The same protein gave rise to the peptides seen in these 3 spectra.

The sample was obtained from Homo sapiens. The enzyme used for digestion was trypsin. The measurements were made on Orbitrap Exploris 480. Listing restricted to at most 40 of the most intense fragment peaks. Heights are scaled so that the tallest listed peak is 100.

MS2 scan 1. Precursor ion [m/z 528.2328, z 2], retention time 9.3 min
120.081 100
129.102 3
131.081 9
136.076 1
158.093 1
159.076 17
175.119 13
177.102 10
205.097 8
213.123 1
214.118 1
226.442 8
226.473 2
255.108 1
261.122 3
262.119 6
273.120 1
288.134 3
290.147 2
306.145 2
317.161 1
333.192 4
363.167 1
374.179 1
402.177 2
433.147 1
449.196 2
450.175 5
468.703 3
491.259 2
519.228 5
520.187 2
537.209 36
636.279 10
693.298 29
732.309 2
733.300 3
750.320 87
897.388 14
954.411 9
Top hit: TGFGGVSC[+57.0215]DR (0.99)
Matched peaks: F immonium (120.081) | a2 (131.081) | y1-NH3 (158.093) | b2 (159.076) | y1 (175.119) | GF-CO internal (177.102) | GF internal (205.097) | GGV internal (214.118) | GFG internal (262.119) | y2-NH3 (273.120) | b3-H2O (288.134) | y2 (290.147) | b3 (306.145) | b4 (363.167) | b5-H2O (402.177) | y3-NH3 (433.147) | y8²⁺ (449.196) | y3 (450.175) | y9-H2O²⁺ (468.703) | precursor-H2O²⁺ (519.228) | y4-NH3 (520.187) | y4 (537.209) | y5 (636.279) | y6 (693.298) | y7-H2O (732.309) | y7-NH3 (733.300) | y7 (750.320) | y8 (897.388) | y9 (954.411)

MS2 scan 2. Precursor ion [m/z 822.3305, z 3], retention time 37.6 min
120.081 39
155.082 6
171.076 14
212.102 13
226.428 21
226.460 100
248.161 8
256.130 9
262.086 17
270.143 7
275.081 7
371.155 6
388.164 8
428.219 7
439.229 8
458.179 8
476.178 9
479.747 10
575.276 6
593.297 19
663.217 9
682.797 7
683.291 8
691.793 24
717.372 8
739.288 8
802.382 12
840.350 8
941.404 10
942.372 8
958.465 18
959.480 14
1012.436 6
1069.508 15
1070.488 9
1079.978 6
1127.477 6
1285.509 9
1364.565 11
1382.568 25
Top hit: C[+57.0215]NLC[+57.0215]DC[+57.0215]FLPGTDATTC[+57.0215]DSETK (0.99)
Matched peaks: F immonium (120.081) | y2 (248.161) | PGT internal (256.130) | b2 (275.081) | PGTD internal (371.155) | b3 (388.164) | b5 (663.217) | y13-H2O²⁺ (682.797) | y13²⁺ (691.793) | y6 (739.288) | y7 (840.350) | y8 (941.404) | y9 (1012.436) | y12 (1285.509) | y13-H2O (1364.565) | y13 (1382.568)

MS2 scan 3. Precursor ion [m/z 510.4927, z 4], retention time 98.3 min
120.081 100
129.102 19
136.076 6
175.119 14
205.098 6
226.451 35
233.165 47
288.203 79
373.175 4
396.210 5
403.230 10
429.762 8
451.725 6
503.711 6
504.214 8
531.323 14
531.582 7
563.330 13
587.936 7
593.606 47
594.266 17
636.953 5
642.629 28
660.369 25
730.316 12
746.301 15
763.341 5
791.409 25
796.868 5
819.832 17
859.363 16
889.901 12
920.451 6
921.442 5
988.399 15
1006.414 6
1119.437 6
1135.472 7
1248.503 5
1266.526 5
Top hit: LFGESRGENEEMEKDLR (0.99)
Matched peaks: F immonium (120.081) | y1 (175.119) | FG internal (205.098) | a2 (233.165) | y2 (288.203) | EKD internal (373.175) | y6²⁺ (396.210) | y3 (403.230) | y7-H2O²⁺ (451.725) | MEKD internal (504.214) | y4 (531.323) | y13³⁺ (531.582) | y15³⁺ (593.606) | y16³⁺ (642.629) | y5 (660.369) | b13-NH3²⁺ (746.301) | y6 (791.409) | y13²⁺ (796.868) | y15²⁺ (889.901) | y7 (920.451)

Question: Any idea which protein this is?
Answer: Laminin subunit alpha-2 (LAMA2, P24043).